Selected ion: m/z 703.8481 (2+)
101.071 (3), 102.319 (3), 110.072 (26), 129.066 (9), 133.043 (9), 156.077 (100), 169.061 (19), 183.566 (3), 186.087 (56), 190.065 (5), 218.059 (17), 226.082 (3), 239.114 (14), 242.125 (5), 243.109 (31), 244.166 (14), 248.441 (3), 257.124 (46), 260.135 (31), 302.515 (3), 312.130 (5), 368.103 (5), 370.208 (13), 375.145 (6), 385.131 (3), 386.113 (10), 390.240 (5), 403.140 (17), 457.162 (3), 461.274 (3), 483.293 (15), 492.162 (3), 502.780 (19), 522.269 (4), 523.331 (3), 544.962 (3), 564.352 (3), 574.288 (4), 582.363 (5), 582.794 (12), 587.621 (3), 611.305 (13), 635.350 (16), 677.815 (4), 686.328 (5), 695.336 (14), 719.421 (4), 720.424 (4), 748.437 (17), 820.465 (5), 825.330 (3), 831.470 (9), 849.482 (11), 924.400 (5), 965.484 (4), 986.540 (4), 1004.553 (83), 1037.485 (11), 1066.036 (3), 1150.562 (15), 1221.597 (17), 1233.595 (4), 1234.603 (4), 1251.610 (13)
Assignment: GQGC[Carbamidomethyl]PSTHVLLTH
P(correct): 99%
Mods: carbamidomethylation on C4 | Chemical formula: C59H95N19O19S | Error: +3.1 ppm | Explained intensity: 80% | Bonds covered: 10 of 12 | Source protein: Tumor necrosis factor (TNF, P01375) | Protein positions: 142-154 | Taxon: Homo sapiens
Assignments: 156.077 [y(1)]; 257.124 [y(2)]; 370.208 [y(3)]; 483.293 [y(4)]; 582.363 [y(5)]; 719.421 [y(6)]; 820.465 [y(7)]; 1004.553 [y(9)]; 502.780 [y(9)(2+)]; 582.794 [y(10)(2+)]; 1221.597 [y(11)]; 611.305 [y(11)(2+)]; 186.087 [b(2)]; 243.109 [b(3)]; 403.140 [b(4)]; 825.330 [b(8)]; 924.400 [b(9)]; 1037.485 [b(10)]; 1150.562 [b(11)]; 1251.610 [b(12)]; 239.114 [y(2)-H2O]; 564.352 [y(5)-H2O]; 986.540 [y(9)-H2O]; 169.061 [b(2)-NH3]; 226.082 [b(3)-NH3]; 385.131 [b(4)-H2O]; 386.113 [b(4)-NH3]; 1233.595 [b(12)-H2O]; 375.145 [a(4)]; 695.336 [precursor-NH3(2+)]; 190.065 [internal GC[Carbamidomethyl]-CO]; 218.059 [internal GC[Carbamidomethyl]]; 522.269 [internal PSTHV]; 635.350 [internal PSTHVL]; 101.071 [Q immonium]; 110.072 [H immonium]; 133.043 [C(cam) immonium]; 1234.603 [b(12)-H2O iso1]

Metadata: This one is from Homo sapiens. Conditions of this sample: strain: A549; material: cells; treatment: TNF-alpha; extract: FLAG-TNF receptor complex pull-down, in-gel digestion; method: SILAC labelling; fraction: 8. Acquired with HCD fragmentation.